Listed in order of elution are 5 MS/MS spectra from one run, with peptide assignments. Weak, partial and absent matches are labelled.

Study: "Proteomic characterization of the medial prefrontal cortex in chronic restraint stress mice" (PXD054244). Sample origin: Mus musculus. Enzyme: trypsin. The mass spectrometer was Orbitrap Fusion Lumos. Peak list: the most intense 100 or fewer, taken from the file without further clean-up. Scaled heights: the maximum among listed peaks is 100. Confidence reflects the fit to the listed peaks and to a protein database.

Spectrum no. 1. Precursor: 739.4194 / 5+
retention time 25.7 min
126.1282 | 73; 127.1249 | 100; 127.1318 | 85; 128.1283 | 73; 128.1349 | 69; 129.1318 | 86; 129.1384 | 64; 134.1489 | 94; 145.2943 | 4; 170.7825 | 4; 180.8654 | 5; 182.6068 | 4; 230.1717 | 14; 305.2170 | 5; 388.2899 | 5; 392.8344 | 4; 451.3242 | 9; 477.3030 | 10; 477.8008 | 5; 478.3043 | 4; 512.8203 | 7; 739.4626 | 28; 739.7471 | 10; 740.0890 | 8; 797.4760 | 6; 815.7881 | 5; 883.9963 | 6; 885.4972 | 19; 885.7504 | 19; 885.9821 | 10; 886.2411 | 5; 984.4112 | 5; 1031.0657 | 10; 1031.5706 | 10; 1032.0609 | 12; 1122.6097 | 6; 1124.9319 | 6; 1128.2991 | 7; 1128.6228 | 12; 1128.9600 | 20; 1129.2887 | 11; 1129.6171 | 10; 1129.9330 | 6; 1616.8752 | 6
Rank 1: unidentified

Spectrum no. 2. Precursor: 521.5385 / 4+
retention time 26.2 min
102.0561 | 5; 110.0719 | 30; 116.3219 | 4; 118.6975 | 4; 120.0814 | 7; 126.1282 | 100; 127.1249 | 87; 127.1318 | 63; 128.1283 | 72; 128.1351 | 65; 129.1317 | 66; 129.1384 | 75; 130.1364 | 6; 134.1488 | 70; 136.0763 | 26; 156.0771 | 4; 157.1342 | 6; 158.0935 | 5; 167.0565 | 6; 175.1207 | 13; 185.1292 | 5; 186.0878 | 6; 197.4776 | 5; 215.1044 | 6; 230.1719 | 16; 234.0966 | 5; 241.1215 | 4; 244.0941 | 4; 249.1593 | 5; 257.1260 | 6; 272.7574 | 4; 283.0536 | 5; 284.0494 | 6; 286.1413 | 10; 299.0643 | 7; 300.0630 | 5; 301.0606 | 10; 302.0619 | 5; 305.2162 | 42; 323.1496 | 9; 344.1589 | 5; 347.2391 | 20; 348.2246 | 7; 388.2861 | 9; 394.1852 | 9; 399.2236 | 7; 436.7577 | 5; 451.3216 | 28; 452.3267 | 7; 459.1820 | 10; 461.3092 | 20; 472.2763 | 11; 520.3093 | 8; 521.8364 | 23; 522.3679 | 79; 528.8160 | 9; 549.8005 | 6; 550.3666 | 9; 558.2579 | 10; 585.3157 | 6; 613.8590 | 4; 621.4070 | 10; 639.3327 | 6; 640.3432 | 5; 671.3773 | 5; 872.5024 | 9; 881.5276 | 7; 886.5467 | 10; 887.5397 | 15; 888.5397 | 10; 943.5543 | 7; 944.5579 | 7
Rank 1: not identified

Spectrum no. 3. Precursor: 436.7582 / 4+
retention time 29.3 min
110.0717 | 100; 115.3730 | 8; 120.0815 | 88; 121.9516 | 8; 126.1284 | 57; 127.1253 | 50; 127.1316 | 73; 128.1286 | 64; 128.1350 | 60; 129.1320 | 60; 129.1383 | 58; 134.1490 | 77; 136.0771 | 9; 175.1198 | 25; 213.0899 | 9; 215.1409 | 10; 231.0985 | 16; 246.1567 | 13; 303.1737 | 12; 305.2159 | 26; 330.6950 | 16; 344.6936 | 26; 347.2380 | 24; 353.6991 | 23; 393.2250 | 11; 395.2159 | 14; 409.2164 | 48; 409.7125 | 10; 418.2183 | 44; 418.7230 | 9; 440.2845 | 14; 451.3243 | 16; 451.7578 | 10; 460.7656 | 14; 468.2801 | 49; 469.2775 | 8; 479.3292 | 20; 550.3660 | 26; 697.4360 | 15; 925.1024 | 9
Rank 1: no peptide assigned

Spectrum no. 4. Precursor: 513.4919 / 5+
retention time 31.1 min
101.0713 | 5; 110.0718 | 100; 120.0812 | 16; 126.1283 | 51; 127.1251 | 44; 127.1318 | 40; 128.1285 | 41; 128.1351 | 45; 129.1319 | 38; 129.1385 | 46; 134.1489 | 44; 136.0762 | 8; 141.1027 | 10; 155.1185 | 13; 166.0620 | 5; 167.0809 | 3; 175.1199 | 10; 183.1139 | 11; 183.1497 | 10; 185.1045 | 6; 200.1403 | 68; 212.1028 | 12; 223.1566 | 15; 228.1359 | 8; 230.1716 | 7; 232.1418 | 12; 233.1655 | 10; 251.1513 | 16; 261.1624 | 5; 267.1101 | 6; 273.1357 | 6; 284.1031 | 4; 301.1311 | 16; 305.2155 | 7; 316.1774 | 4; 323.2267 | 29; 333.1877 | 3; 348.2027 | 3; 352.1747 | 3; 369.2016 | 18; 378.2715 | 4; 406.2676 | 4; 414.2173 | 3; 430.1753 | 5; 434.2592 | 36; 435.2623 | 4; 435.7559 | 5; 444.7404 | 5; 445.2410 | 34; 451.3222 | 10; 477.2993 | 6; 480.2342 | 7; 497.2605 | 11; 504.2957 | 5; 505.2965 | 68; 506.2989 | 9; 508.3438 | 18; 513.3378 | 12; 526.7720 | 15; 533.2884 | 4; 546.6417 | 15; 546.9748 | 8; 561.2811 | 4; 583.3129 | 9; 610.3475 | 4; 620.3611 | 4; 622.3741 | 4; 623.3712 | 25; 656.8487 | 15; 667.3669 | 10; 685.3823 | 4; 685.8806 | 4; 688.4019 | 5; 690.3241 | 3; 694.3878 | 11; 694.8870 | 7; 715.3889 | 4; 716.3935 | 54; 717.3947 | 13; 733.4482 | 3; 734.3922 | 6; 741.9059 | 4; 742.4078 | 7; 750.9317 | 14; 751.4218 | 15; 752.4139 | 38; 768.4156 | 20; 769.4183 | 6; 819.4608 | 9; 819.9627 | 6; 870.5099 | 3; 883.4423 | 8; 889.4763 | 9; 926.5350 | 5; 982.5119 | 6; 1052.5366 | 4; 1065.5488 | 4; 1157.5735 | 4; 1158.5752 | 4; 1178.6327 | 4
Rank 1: not identified

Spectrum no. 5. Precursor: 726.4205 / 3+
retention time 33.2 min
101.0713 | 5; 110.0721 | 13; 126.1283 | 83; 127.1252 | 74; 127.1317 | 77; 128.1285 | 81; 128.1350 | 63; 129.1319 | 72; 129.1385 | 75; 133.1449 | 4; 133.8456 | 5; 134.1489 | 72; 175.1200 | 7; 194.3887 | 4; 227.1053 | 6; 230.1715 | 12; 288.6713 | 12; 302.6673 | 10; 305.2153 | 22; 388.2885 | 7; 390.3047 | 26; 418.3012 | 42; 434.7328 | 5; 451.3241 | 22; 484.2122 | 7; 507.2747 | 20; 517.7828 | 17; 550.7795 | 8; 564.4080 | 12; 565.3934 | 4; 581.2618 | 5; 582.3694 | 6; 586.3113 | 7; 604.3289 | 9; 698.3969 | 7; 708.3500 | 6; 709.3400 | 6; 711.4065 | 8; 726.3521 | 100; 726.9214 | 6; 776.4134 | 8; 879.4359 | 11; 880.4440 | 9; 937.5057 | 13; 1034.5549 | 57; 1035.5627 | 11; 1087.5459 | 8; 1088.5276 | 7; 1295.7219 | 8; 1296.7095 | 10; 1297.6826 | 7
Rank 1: none found